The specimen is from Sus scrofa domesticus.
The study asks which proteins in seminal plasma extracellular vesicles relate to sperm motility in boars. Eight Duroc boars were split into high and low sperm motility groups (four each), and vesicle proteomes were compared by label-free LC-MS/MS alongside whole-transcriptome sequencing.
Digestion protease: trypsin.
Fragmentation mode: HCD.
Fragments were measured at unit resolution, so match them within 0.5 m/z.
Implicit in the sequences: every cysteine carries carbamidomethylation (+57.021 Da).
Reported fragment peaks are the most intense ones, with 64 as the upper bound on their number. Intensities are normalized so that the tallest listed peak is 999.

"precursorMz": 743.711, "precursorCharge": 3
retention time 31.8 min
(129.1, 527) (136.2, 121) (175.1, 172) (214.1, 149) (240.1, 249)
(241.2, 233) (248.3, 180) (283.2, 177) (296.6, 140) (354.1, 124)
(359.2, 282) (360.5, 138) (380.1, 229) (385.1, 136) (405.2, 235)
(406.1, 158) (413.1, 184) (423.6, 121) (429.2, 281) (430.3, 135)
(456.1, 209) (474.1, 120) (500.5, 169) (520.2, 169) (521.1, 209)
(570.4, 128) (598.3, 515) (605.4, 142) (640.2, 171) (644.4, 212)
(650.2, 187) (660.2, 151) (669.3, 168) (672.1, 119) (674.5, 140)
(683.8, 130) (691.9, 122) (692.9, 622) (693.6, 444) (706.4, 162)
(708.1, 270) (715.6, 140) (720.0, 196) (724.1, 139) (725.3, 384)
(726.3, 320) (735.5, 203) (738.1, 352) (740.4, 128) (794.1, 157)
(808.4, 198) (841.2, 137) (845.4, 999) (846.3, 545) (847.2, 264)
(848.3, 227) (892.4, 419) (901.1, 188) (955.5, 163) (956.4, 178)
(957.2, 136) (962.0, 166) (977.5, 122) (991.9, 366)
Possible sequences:
1. SCGGVLRDPPGKIFNSDGPQK (confidence 0.90)
Modifications: only the fixed ones | Monoisotopic mass: 2228.1008 Da | Measured neutral mass: 2228.111 Da | Order taken from the database: S1-C2, G3-D8, G11-I13, F14-D17, G18-K21
Assigned peaks:
(129.1, 527) [y1-18] (136.2, 121) [?] (175.1, 172) [?] (214.1, 149) [?] (240.1, 249) [?]
(241.2, 233) [?] (248.3, 180) [?] (283.2, 177) [?] (296.6, 140) [?] (354.1, 124) [y3-18]
(359.2, 282) [?] (360.5, 138) [?] (380.1, 229) [?] (385.1, 136) [?] (405.2, 235) [?]
(406.1, 158) [?] (413.1, 184) [?] (423.6, 121) [?] (429.2, 281) [y4] (430.3, 135) [?]
(456.1, 209) [?] (474.1, 120) [?] (500.5, 169) [?] (520.2, 169) [b10^2+] (521.1, 209) [?]
(570.4, 128) [?] (598.3, 515) [?] (605.4, 142) [?] (640.2, 171) [?] (644.4, 212) [y12^2+]
(650.2, 187) [?] (660.2, 151) [?] (669.3, 168) [b13^2+] (672.1, 119) [?] (674.5, 140) [?]
(683.8, 130) [?] (691.9, 122) [?] (692.9, 622) [y13^2+] (693.6, 444) [?] (706.4, 162) [?]
(708.1, 270) [?] (715.6, 140) [?] (720.0, 196) [?] (724.1, 139) [?] (725.3, 384) [?]
(726.3, 320) [?] (735.5, 203) [?] (738.1, 352) [?] (740.4, 128) [?] (794.1, 157) [?]
(808.4, 198) [?] (841.2, 137) [?] (845.4, 999) [b8] (846.3, 545) [b8 iso1] (847.2, 264) [?]
(848.3, 227) [?] (892.4, 419) [y8] (901.1, 188) [b17^2+] (955.5, 163) [?] (956.4, 178) [?]
(957.2, 136) [?] (962.0, 166) [?] (977.5, 122) [?] (991.9, 366) [y19^2+]